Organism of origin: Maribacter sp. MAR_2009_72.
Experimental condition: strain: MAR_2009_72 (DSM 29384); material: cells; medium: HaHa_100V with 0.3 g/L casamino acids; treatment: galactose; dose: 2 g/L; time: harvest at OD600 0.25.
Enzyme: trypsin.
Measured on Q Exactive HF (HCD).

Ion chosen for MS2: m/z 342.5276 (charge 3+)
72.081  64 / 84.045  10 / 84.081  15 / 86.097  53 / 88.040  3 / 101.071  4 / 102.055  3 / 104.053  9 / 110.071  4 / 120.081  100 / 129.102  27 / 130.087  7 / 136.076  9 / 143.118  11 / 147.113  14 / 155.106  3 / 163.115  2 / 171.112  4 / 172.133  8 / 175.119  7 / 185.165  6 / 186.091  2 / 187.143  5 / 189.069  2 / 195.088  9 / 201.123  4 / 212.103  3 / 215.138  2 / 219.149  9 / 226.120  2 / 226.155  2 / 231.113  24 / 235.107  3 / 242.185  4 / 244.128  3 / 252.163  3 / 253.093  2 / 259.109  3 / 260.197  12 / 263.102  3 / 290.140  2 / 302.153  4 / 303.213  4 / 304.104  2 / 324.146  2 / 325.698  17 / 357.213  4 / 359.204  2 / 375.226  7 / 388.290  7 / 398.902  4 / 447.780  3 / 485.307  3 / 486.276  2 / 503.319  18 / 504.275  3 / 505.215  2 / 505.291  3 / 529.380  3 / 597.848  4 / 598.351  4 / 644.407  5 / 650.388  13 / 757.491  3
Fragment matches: 147.113 is y1 +K, 260.197 is y2 +L, 388.290 is y3 +K, 503.319 is y4 +D, 252.163 is y4^2, 650.388 is y5 +F, 325.698 is y5^2, 129.102 is y1-H2O, 130.087 is y1-NH3, 242.185 is y2-H2O, 485.307 is y4-H2O, 259.109 is b2-H2O, 102.055 is a1, 235.107 is internal FD-CO, 244.128 is internal DK, 263.102 is internal FD, 357.213 is internal DKL, 72.081 is V immonium, 84.045 is E-H2O immonium, 84.081 is K-NH3 immonium, 86.097 is L/I immonium, 88.040 is D immonium, 120.081 is F immonium
Ranking: {"EFVFDKLK": 0.99}
Modified residues: none; Formula: C50H76N10O13; Monoisotopic mass: 1024.5593 Da; Error: +1.6 ppm; Bonds covered: 5 of 7; Order taken from the database: E1-V3